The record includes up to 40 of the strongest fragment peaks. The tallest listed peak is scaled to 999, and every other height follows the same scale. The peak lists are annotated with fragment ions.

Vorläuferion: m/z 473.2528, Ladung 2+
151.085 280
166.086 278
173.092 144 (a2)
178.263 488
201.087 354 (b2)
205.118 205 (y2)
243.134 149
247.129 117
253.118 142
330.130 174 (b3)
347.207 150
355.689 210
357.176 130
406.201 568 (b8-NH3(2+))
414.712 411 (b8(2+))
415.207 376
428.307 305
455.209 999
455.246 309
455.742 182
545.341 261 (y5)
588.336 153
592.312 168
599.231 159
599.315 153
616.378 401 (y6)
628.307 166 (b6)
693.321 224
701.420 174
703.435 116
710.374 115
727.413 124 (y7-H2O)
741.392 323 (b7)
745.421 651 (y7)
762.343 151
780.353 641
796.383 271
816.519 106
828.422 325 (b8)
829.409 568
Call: AEEAARLSV [0.99]
Modified residues: none
Mass error: -1.8 ppm
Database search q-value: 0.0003
Protein's organism: Homo sapiens
Residues the ladder does not order: A1-E2, A5-R6

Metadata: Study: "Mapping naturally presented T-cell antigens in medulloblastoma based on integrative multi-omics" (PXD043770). The material is from Homo sapiens. Conditions of this sample: material: brain tumor tissue; clinical group: medulloblastoma; extract: HLA class I immunoprecipitation (W6/32). The peptides were measured without protease digestion. Instrument and fragmentation method: Orbitrap Fusion Lumos, CID.